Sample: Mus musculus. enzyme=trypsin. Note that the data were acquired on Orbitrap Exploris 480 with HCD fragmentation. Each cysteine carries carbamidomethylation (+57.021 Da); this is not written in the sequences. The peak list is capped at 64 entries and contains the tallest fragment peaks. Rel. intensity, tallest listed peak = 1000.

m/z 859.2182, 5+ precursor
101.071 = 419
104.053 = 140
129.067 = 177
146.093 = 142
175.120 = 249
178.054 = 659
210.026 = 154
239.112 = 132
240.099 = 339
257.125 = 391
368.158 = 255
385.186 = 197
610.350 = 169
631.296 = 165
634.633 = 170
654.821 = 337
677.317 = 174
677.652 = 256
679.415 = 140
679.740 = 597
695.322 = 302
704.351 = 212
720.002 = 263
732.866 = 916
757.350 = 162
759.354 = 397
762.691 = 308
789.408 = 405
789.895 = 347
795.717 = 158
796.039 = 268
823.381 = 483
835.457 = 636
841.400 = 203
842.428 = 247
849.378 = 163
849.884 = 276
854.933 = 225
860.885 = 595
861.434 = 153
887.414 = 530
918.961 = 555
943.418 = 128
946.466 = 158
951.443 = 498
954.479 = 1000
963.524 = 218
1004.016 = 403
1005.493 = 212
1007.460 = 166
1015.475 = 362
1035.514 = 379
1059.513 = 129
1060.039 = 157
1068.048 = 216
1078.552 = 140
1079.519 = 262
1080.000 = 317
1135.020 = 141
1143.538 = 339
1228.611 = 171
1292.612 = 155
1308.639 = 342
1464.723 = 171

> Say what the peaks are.
175.120 [y1 +R], 610.350 [y5], 835.457 [y7 +PQ], 963.524 [y8 +Q], 1078.552 [y9 +D], 1308.639 [y11 +TE], 654.821 [y11++], 704.351 [y12++ +V], 1464.723 [y13 +G], 732.866 [y13++], 789.408 [y14++ +L], 854.933 [y15++ +M], 918.961 [y17++ +GA], 954.479 [y18++ +A], 1004.016 [y19++ +V], 1068.048 [y20++ +Q], 631.296 [b9++], 695.322 [b10++ +Q], 759.354 [b11++ +Q], 823.381 [b12++ +Q], 887.414 [b13++ +Q], 951.443 [b14++ +Q], 634.633 [b14+++], 1015.475 [b15++ +Q], 677.317 [b15+++], 720.002 [b16+++ +Q], 1143.538 [b17++ +Q], 762.691 [b17+++], 795.717 [b18+++ +V], 1292.612 [b21++ +AGA], 1135.020 [b17-NH3++], 129.067 [internal AG], 257.125 [internal QQ], 385.186 [internal QQQ], 101.071 [imm(Q)], 104.053 [imm(M)], 677.652 [b15+++ 13C]

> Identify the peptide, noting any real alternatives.
  LYQHYHYQQQQQQQQQQVAGAMLGVTEDQPQGHLQR [very strong, 99%]

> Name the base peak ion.
At m/z 954.479: y18++, corresponding to the last 18 residues (AGAMLGVTEDQPQGHLQR), charge 2+.

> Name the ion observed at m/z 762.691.
m/z 762.691 corresponds to b17+++, i.e. the first 17 residues (LYQHYHYQQQQQQQQQQ), charge 3+.